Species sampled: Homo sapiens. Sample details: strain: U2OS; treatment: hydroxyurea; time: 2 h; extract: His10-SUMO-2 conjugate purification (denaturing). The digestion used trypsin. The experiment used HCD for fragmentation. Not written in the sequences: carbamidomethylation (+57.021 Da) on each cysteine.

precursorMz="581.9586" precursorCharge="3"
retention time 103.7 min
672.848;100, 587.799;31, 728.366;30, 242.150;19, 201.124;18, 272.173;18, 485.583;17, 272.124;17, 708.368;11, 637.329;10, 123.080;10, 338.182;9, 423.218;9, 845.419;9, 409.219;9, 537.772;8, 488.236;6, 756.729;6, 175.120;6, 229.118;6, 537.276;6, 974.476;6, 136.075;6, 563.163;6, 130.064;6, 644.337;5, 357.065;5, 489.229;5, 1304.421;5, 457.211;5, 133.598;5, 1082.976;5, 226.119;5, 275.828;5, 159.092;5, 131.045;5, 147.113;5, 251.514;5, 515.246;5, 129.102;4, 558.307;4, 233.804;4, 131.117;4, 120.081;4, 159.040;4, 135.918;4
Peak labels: 175.120 y1 +R, 409.219 y3 +SF, 637.329 y5 +ID, 708.368 y6 +A, 845.419 y7 +H, 423.218 y7^2, 974.476 y8 +E, 537.276 y9^2 +V, 587.799 y10^2 +T, 644.337 y11^2 +L, 672.848 y12^2 +G, 159.040 b1 +(carb)-D, 272.124 b2 +L, 457.211 b4 +QG, 728.366 y13-NH3^2, 131.045 a1, 201.124 internal TV, 229.118 internal VE, 242.150 internal LQ, 120.081 immonium F, 537.772 y9^2 isotope
Call: (carb)-DLQGLTVEHAIDSFR
Certainty: very high, 99%
Next best: none close
Modified residues: carbamylation on the N-terminus
Molecular formula: C75H118N22O26
Explained intensity: 67%
Bonds covered: 12 of 14
From protein: U4/U6.U5 tri-snRNP-associated protein 1 (SART1, O43290)
Position in protein: 253-267
Organism: Homo sapiens
Order taken from the database: I11-D12, S13-F14